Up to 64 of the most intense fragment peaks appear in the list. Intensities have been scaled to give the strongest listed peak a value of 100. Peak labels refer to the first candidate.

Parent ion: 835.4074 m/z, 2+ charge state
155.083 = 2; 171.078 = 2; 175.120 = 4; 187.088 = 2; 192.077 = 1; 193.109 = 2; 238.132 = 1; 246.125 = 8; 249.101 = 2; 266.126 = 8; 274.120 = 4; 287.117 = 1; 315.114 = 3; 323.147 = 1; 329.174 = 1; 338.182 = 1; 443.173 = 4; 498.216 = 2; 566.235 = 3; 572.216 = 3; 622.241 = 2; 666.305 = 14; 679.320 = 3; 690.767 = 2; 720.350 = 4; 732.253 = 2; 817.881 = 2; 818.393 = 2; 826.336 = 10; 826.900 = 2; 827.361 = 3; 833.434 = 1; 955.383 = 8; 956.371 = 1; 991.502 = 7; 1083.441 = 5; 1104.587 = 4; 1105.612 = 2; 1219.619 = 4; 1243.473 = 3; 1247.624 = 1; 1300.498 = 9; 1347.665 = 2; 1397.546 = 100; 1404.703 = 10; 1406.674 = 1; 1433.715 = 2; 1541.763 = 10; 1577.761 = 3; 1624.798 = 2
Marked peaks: y1 +R = 175.120, y6 = 720.350, y7 +L = 833.434, y9 +GT = 991.502, y10 +L = 1104.587, y11 +D = 1219.619, y12 +Q = 1347.665, y13 +G = 1404.703, y14 +H = 1541.763, b2 +[+57.0215]-AH = 266.126, b3 +G = 323.147, b5 +QD = 566.235, b6 +L = 679.320, a2 = 238.132, precursor-NH3++ = 826.900
ID: [+57.0215]-AHGQDLGTLGSC[+57.0215]LQR
Reliability: medium, 75%
Other contenders: AH[+57.0215]GQDLGTLGSC[+57.0215]LQR - very low, 10%
Positional isomers that this scan does not fully resolve.
Protein match: Collagen alpha-3(IV) chain (COL4A3, Q01955) | Location: 1482-1496 | Organism: Homo sapiens | Neutral mass: 1668.800 Da

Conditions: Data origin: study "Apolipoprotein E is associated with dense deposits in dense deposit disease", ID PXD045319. Species sampled: Homo sapiens. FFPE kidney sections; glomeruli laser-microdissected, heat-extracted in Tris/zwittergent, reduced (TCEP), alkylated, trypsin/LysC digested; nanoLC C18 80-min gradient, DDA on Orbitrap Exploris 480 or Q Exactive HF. Sample conditions: material: laser-microdissected glomeruli (FFPE kidney biopsy); clinical group: C3 glomerulonephritis. Protease used: trypsin.